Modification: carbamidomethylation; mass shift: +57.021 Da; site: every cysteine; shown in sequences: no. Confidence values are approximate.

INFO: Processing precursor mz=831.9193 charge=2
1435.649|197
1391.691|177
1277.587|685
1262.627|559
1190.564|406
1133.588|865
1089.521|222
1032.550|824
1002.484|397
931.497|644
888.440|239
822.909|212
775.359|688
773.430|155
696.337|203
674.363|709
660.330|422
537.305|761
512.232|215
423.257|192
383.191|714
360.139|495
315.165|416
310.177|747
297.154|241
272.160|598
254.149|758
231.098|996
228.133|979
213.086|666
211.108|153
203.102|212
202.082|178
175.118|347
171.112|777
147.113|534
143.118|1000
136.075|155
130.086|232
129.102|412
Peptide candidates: {"GLTEETTTGVHNLYK": "99%"}
Modified residues: none | Elemental formula: C72H115N19O26 | Precursor mass error: -1.2 ppm | Matched intensity: 71% | Bonds covered: 12 of 14 | Order taken from the database: G1-L2, T8-G9
Peak labels:
129.102 y1-H2O
130.086 y1-NH3
136.075 imm(Y)
143.118 a2
147.113 y1
171.112 b2
203.102 internal TT
213.086 internal TE-H2O
231.098 internal TE
254.149 b3-H2O
272.160 b3
310.177 y2
360.139 internal TEE
383.191 b4-H2O
423.257 y3
512.232 b5-H2O
537.305 y4
674.363 y5
696.337 y12²⁺
773.430 y6
822.909 parent-H2O²⁺
931.497 y8
1032.550 y9
1133.588 y10
1262.627 y11
1391.691 y12
Probable second peptide in the scan: LNSASTSNLDLENER/2 at m/z 831.90, with y1 175.118, b2 228.133, b3 315.165, y5 660.330, b8 775.359, b9 888.440, y8 1002.484, y9 1089.521, y10 1190.564, y11 1277.587

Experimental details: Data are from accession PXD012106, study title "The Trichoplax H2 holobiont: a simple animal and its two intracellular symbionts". Sample species: Trichoplax sp. H2. Experimental condition: material: whole animals. The proteins were cleaved with trypsin. Mass spectrometer Q Exactive, fragmentation HCD.